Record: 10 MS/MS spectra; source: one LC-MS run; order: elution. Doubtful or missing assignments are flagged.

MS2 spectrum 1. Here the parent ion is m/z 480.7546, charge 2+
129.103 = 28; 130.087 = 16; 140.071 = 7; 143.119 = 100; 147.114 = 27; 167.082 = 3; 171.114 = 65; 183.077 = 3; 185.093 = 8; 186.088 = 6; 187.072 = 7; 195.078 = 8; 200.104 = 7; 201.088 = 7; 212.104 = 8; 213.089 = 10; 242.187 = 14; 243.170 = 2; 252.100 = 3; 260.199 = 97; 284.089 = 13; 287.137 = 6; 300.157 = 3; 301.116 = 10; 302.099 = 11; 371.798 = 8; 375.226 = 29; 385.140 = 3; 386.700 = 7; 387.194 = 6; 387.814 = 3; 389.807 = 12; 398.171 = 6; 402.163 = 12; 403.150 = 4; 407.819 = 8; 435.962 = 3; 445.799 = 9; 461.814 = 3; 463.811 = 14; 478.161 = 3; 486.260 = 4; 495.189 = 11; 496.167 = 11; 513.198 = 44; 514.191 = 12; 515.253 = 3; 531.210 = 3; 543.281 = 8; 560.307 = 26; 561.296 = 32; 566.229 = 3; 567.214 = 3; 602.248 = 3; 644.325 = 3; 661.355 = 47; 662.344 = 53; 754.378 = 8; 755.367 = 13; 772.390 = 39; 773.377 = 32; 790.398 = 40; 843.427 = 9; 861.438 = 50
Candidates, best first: {"VAQ[Deamidated]TGQDLK": "90%", "VAQTGQ[Deamidated]DLK": "10%"}
Localization is not certain.
Error: +2.4 ppm | Bonds covered: 7 of 8
Marked peaks (top candidate): y1-H2O = 129.103, y1-NH3 = 130.087, a2 = 143.119, y1 = 147.114, b2 = 171.114, int GQ = 186.088, int AQ[Deamidated] = 201.088, y2-H2O = 242.187, y2-NH3 = 243.170, y2 = 260.199, int TGQ = 287.137, b3 = 300.157, int GQD = 301.116, y3 = 375.226, y7-H2O 2+ = 386.700, y7-NH3 2+ = 387.194, int TGQD = 402.163, y4-NH3 = 486.260, y5-NH3 = 543.281, y5 = 560.307, y6-NH3 = 644.325, y6 = 661.355, y7-H2O = 772.390, y7-NH3 = 773.377, y7 = 790.398, y8-H2O = 843.427, y8 = 861.438

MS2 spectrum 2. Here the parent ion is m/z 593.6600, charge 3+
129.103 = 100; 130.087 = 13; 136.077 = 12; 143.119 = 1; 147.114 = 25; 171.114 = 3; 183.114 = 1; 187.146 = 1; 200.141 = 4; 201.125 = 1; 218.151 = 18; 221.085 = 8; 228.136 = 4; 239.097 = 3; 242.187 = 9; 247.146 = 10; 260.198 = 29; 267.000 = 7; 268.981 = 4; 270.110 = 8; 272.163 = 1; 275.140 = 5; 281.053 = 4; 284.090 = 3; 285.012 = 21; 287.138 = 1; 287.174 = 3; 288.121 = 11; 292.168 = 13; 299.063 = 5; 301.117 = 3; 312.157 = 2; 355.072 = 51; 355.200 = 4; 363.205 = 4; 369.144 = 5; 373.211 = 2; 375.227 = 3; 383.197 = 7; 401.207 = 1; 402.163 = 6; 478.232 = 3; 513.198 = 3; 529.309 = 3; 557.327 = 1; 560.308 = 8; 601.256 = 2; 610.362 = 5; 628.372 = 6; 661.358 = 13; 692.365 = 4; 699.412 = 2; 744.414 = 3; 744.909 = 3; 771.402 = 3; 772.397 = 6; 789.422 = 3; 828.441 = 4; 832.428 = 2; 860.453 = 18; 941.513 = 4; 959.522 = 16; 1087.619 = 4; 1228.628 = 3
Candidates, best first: {"YKADTLKVAQTGQDLK": "99%"}
Error: +0.4 ppm | Bonds covered: 12 of 15
Marked peaks: y1-H2O = 129.103, y1-NH3 = 130.087, imm. Y = 136.077, y1 = 147.114, y2-H2O = 242.187, y2 = 260.198, int ADT-H2O = 270.110, b2-NH3 = 275.140, int QTG = 287.138, int ADT = 288.121, b2 = 292.168, int GQD = 301.117, b3 = 363.205, y3 = 375.227, int ADTL = 401.207, int TGQD = 402.163, b4 = 478.232, y5 = 560.308, y6 = 661.358, b6 = 692.365, y14 2+ = 744.414, y14 2+ 13C = 744.909, y7-H2O = 771.402, y7-NH3 = 772.397, y7 = 789.422, y8 = 860.453, y9-H2O = 941.513, y9 = 959.522, y10 = 1087.619

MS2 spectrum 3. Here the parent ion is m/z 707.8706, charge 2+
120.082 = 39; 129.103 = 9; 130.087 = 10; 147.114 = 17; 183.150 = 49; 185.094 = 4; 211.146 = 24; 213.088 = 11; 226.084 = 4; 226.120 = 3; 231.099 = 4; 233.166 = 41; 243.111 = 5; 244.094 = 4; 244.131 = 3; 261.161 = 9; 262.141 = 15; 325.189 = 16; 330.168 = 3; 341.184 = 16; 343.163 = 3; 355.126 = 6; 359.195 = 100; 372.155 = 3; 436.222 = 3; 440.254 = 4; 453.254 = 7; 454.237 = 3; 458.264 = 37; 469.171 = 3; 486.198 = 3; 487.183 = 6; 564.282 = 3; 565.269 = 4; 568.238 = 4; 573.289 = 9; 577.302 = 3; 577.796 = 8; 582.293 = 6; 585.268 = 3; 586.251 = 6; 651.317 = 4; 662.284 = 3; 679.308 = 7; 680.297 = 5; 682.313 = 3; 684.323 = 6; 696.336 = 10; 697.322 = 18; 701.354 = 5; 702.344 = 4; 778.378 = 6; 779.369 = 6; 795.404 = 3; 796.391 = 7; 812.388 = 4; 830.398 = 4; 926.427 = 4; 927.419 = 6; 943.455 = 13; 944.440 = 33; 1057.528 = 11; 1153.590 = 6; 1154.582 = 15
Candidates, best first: {"LFPLNQ[Deamidated]QDVPDK": "90%", "LFPLNQQ[Deamidated]DVPDK": "5%"}
Localization is not certain.
Error: +8.9 ppm | Bonds covered: 11 of 11
Marked peaks (top candidate): imm. F = 120.082, y1-H2O = 129.103, y1-NH3 = 130.087, y1 = 147.114, int PL-CO = 183.150, int PD-CO = 185.094, int PL = 211.146, int PD = 213.088, a2 = 233.166, int NQ[Deamidated] = 244.094, y2-H2O = 244.131, b2 = 261.161, y2 = 262.141, int PLN = 325.189, y3-H2O = 341.184, int QDV = 343.163, y3 = 359.195, int NQ[Deamidated]Q = 372.155, y4-H2O = 440.254, y4 = 458.264, int NQ[Deamidated]QD = 487.183, y5 = 573.289, y10 2+ = 577.796, int PLNQ[Deamidated]Q = 582.293, y11 2+ = 651.317, y6-NH3 = 684.323, int PLNQ[Deamidated]QD = 697.322, y6 = 701.354, y7-H2O = 812.388, y7 = 830.398, y8-H2O = 926.427, y8-NH3 = 927.419, y8 = 944.440, y9 = 1057.528, b10 = 1153.590, y10 = 1154.582

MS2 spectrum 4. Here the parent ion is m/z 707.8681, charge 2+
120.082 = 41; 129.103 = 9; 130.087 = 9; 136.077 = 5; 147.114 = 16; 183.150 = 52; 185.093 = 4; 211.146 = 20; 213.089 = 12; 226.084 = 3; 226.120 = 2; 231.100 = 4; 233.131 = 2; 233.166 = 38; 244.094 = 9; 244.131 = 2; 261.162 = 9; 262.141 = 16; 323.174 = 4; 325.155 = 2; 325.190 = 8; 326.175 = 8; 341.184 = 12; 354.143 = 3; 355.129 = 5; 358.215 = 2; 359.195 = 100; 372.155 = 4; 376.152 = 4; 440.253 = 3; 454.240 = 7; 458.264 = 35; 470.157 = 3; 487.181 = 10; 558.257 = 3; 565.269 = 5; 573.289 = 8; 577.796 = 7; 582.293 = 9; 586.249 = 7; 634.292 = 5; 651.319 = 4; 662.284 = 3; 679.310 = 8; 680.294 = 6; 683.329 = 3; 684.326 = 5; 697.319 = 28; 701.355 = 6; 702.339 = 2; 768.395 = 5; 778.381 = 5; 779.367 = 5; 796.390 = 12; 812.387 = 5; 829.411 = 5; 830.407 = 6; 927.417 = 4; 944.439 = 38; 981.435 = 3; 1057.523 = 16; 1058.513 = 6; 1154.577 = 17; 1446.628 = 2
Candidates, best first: {"LFPLN[Deamidated]QQDVPDK": "85%", "LFPLNQ[Deamidated]QDVPDK": "15%"}
Localization is not certain.
Error: +5.4 ppm | Bonds covered: 10 of 11
Marked peaks (top candidate): imm. F = 120.082, y1-H2O = 129.103, y1-NH3 = 130.087, y1 = 147.114, int PL-CO = 183.150, int PD-CO = 185.093, int PL = 211.146, int PD = 213.089, a2 = 233.166, int N[Deamidated]Q = 244.094, y2-H2O = 244.131, b2 = 261.162, y2 = 262.141, int PLN[Deamidated] = 326.175, y3-H2O = 341.184, b3 = 358.215, y3 = 359.195, int N[Deamidated]QQ = 372.155, y4-H2O = 440.253, y4 = 458.264, int N[Deamidated]QQD = 487.181, y5 = 573.289, y10 2+ = 577.796, int PLN[Deamidated]QQ = 582.293, y6-NH3 = 684.326, int PLN[Deamidated]QQD = 697.319, y6 = 701.355, y7-NH3 = 812.387, y7 = 829.411, y8-NH3 = 927.417, y8 = 944.439, y9 = 1057.523, y10 = 1154.577

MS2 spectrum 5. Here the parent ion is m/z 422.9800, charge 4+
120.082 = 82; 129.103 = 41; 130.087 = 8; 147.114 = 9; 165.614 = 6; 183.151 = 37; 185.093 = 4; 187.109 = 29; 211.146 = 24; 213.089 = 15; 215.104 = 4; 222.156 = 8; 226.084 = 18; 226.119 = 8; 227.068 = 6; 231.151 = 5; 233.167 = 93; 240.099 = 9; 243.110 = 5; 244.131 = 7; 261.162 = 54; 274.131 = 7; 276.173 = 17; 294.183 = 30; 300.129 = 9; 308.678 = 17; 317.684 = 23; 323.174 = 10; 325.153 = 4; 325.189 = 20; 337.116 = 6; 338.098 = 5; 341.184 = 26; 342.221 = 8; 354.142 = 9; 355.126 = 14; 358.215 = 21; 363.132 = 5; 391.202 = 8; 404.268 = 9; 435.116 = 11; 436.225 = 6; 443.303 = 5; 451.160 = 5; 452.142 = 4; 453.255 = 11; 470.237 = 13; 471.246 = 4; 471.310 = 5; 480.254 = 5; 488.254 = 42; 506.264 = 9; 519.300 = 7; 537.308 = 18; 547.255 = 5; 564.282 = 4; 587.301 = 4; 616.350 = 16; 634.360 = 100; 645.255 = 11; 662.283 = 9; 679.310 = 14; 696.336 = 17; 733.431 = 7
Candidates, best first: {"LFPLNQQDVPDKFK": "90%"}
Error: -1.5 ppm | Bonds covered: 7 of 13
Marked peaks: imm. F = 120.082, y1-H2O = 129.103, y1-NH3 = 130.087, y1 = 147.114, int PL-CO = 183.151, int PD-CO = 185.093, int DV-CO = 187.109, int PL = 211.146, int PD = 213.089, int DV = 215.104, a2 = 233.167, int NQ = 243.110, int DK = 244.131, b2 = 261.162, y2-H2O = 276.173, y2 = 294.183, y5-H2O 2+ = 308.678, y5 2+ = 317.684, int PLN = 325.189, int PDK = 341.184, b3 = 358.215, int DKF = 391.202, y3-H2O = 404.268, y8-NH3 2+ = 480.254, int PDKF = 488.254, y4-H2O = 519.300, y4 = 537.308, y5-H2O = 616.350, y5 = 634.360, int PLNQQD = 696.336, y6 = 733.431

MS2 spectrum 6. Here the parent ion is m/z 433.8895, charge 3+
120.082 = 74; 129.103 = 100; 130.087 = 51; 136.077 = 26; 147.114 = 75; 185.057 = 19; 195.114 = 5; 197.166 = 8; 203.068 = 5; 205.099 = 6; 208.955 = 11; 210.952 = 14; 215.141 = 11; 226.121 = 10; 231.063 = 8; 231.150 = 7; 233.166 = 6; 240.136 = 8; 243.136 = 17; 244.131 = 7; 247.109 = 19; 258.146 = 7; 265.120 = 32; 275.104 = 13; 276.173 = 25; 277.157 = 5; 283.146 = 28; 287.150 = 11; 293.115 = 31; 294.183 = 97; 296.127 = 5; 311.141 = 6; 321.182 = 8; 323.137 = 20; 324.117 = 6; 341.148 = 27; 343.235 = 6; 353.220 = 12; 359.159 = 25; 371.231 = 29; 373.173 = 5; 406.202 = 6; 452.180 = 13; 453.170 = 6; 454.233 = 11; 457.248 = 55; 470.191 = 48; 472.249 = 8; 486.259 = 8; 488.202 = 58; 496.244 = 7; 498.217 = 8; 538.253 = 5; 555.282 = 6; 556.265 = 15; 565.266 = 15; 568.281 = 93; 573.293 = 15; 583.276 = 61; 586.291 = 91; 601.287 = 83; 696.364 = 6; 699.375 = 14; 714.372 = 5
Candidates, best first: {"DDKELIEYFK": "99%"}
Error: +5.6 ppm | Bonds covered: 8 of 9
Marked peaks: imm. F = 120.082, y1-H2O = 129.103, y1-NH3 = 130.087, imm. Y = 136.077, y1 = 147.114, a2 = 203.068, int EL-CO = 215.141, b2 = 231.063, int KE-H2O = 240.136, int EL = 243.136, int DK = 244.131, int KE = 258.146, int EY-CO = 265.120, int EY-H2O = 275.104, y2-H2O = 276.173, y2-NH3 = 277.157, int YF-CO = 283.146, int EY = 293.115, y2 = 294.183, int YF = 311.141, b3-H2O = 341.148, int KEL-H2O = 353.220, b3 = 359.159, int KEL = 371.231, int DKE = 373.173, int IEY = 406.202, y3 = 457.248, b4-H2O = 470.191, int DKEL = 486.259, b4 = 488.202, y4-H2O = 568.281, a5 = 573.293, b5-H2O = 583.276, y4 = 586.291, b5 = 601.287, b6-H2O = 696.364, y5 = 699.375, b6 = 714.372

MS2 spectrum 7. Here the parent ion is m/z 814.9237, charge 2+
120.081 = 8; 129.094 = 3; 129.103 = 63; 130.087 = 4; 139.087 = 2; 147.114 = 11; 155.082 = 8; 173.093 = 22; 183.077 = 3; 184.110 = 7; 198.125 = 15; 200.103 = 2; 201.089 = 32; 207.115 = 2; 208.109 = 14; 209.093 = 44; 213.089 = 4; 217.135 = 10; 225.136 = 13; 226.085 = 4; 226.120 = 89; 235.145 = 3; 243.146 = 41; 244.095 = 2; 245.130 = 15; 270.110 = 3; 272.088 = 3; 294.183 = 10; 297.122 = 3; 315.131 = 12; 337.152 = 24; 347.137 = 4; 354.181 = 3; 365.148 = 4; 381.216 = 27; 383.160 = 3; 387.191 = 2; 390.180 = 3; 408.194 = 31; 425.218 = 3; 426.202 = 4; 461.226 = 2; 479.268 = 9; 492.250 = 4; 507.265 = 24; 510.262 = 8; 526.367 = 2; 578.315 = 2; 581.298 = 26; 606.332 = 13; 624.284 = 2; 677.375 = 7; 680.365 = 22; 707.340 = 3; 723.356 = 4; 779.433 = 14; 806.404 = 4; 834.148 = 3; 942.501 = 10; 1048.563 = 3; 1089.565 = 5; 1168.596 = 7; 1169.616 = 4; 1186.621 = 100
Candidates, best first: {"AQ[Deamidated]NKPFYVVAESFK": "65%", "AQN[Deamidated]KPFYVVAESFK": "30%"}
Localization is not certain.
Marked peaks (top candidate): imm. F = 120.081, y1-H2O = 129.103, y1-NH3 = 130.087, y1 = 147.114, a2 = 173.093, b2-H2O = 183.077, b2 = 201.089, int PF-CO = 217.135, int NK = 243.146, int Q[Deamidated]N = 244.095, int PF = 245.130, y2 = 294.183, b3-H2O = 297.122, b3 = 315.131, y3 = 381.216, int VAES = 387.191, int PFY = 408.194, b4-H2O = 425.218, b4-NH3 = 426.202, y4-H2O = 492.250, int PFYV = 507.265, y4 = 510.262, y5 = 581.298, int PFYVV = 606.332, int PFYVVA = 677.375, y6 = 680.365, y7 = 779.433, prec-NH3 2+ = 806.404, y8 = 942.501, b9 = 1048.563, y9 = 1089.565, y10 = 1186.621

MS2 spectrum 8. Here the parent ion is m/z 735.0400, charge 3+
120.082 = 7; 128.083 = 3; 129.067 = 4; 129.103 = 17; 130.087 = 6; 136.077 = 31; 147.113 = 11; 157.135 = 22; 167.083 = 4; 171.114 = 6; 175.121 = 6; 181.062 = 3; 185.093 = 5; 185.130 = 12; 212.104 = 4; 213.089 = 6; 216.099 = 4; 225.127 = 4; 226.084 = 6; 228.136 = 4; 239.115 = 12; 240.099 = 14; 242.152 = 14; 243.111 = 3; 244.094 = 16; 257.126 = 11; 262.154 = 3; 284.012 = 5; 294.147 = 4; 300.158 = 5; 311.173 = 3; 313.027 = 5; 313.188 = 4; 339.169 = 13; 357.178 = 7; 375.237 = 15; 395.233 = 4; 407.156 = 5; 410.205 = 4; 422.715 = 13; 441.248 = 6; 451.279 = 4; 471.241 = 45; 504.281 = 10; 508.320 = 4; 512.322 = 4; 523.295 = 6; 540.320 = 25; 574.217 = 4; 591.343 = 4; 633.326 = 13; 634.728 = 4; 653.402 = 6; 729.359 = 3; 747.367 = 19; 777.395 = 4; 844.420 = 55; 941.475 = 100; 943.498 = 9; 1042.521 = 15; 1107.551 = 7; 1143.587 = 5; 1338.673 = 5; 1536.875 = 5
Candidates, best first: {"ALQQVIQ[Deamidated]DYTTPPNEELSR": "55%", "ALQQVIQDYTTPPNEELSR at M+1": "40%"}
The 1 Da shift has two readings: isotope or deamidation.
Marked peaks (top candidate): imm. Y = 136.077, a2 = 157.135, y1 = 175.121, b2 = 185.130, int PN = 212.104, int NE-CO = 216.099, int NE-H2O = 226.084, int QV = 228.136, int LQ = 242.152, int NE = 244.094, int QQ = 257.126, y2 = 262.154, int TTP = 300.158, b3 = 313.188, y3 = 375.237, int TPPN = 410.205, y7 2+ = 422.715, b4 = 441.248, y8 2+ = 471.241, y4 = 504.281, a5 = 512.322, b5-NH3 = 523.295, b5 = 540.320, y5 = 633.326, b6 = 653.402, prec-NH3 3+ = 729.359, y6 = 747.367, y7 = 844.420, y8 = 941.475, y9 = 1042.521

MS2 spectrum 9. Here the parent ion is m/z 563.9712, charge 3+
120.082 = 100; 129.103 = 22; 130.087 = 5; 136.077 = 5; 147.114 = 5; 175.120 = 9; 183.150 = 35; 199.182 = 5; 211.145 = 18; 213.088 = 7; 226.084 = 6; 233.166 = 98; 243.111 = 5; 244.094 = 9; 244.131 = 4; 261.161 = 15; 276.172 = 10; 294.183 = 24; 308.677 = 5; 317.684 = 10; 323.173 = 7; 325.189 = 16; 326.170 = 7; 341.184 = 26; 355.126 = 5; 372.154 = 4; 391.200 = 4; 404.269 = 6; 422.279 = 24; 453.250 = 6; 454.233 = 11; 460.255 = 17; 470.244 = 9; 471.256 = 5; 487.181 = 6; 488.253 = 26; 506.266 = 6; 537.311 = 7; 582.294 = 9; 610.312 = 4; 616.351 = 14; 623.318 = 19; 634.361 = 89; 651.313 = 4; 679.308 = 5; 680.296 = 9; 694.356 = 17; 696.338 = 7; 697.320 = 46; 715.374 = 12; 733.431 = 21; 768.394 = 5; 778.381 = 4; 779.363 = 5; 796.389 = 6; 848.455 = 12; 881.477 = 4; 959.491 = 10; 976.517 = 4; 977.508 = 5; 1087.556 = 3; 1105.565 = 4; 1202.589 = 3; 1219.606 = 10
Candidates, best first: {"LFPLNQ[Deamidated]QDVPDKFK": "50%", "LFPLNQQ[Deamidated]DVPDKFK": "30%", "LFPLN[Deamidated]QQDVPDKFK": "20%"}
Localization is not certain.
Marked peaks (top candidate): imm. F = 120.082, y1-H2O = 129.103, y1-NH3 = 130.087, y1 = 147.114, int PL-CO = 183.150, int PL = 211.145, int PD = 213.088, a2 = 233.166, int NQ[Deamidated] = 244.094, int DK = 244.131, b2 = 261.161, y2-H2O = 276.172, y2 = 294.183, y5-H2O 2+ = 308.677, y5 2+ = 317.684, int PLN = 325.189, int PDK = 341.184, int NQ[Deamidated]Q = 372.154, int DKF = 391.200, y3-H2O = 404.269, y3 = 422.279, int PLNQ[Deamidated] = 454.233, int NQ[Deamidated]QD = 487.181, int PDKF = 488.253, y4 = 537.311, int PLNQ[Deamidated]Q = 582.294, y10 2+ = 610.312, y5-H2O = 616.351, y5 = 634.361, int PLNQ[Deamidated]QD = 697.320, y12 2+ = 715.374, y6 = 733.431, y7 = 848.455, y8-NH3 = 959.491, y8 = 976.517, y9-H2O = 1087.556, y9 = 1105.565, y10 = 1219.606

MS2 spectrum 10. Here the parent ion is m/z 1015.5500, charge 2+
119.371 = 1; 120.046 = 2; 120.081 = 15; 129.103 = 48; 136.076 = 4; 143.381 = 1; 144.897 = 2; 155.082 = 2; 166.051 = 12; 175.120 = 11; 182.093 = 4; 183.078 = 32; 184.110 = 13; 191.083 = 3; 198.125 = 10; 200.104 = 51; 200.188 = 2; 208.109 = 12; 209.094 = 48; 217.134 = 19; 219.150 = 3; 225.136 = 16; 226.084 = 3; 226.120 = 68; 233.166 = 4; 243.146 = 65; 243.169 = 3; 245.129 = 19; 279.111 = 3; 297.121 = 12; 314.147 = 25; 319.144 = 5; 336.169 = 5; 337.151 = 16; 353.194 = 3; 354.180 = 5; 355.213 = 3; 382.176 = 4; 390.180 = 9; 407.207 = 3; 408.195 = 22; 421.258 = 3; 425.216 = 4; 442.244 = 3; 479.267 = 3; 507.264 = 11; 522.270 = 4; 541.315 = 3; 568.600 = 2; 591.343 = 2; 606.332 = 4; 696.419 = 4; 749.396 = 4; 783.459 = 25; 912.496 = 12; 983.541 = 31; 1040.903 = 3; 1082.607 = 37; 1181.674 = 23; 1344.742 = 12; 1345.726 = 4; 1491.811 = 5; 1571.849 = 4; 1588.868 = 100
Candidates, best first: {"AQNKPFYVVAESFKFVR": "99%"}
Error: +3.4 ppm | Bonds covered: 13 of 16
Marked peaks: imm. F = 120.081, imm. Y = 136.076, y1 = 175.120, b2-H2O = 182.093, b2-NH3 = 183.078, b2 = 200.104, int PF-CO = 217.134, int NK = 243.146, int PF = 245.129, b3-NH3 = 297.121, b3 = 314.147, int PFY = 408.195, y3 = 421.258, b4-NH3 = 425.216, b4 = 442.244, int PFYV = 507.264, b5-NH3 = 522.270, y10 2+ = 591.343, int PFYVV = 606.332, y5 = 696.419, y6 = 783.459, y7 = 912.496, y8 = 983.541, y9 = 1082.607, y10 = 1181.674, y11 = 1344.742, y12 = 1491.811, y13-NH3 = 1571.849, y13 = 1588.868

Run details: The origin of the sample is Homo sapiens. Digested with trypsin. The fragments were produced by HCD.